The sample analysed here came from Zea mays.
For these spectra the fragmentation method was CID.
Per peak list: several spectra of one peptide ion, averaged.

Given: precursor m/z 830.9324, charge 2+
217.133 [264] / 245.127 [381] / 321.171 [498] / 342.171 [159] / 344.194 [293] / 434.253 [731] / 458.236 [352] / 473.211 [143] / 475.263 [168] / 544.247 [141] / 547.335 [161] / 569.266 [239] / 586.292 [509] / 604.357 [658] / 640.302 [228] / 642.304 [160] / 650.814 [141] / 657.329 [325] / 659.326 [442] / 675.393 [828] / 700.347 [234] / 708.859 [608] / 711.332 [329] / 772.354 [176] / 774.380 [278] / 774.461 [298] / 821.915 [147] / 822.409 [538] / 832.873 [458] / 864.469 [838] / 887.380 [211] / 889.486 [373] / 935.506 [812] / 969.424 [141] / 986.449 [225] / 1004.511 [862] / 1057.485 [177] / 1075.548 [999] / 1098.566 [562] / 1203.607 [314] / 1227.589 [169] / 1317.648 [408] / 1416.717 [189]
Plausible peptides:
1. IMVNQADDVAGIISSK - 99%
PTMs: none; Chemical formula: C70H121N19O25S; Theoretical neutral mass: 1659.8502 Da; Share of listed intensity explained: 79%; Backbone bonds with an ion: 13 of 15
Peaks accounted for:
  217.133 a2+
  245.127 b2+
  321.171 y3+
  342.171 internal VNQ
  344.194 b3+
  434.253 y4+
  458.236 b4+
  473.211 internal MVNQ
  547.335 y5+
  569.266 b5-NH3+
  586.292 b5+
  604.357 y6+
  640.302 b6-NH3+
  650.814 y13-NH3++
  657.329 b6+
  659.326 y13++
  675.393 y7+
  700.347 y14-NH3++
  708.859 y14++
  772.354 b7+
  774.380 y15++
  774.461 y8+
  821.915 parent-H2O++
  822.409 parent-NH3++
  887.380 b8+
  889.486 y9+
  969.424 b9-NH3+
  986.449 b9+
  1004.511 y10+
  1057.485 b10+
  1075.548 y11+
  1203.607 y12+
  1227.589 b12+
  1317.648 y13+
  1416.717 y14+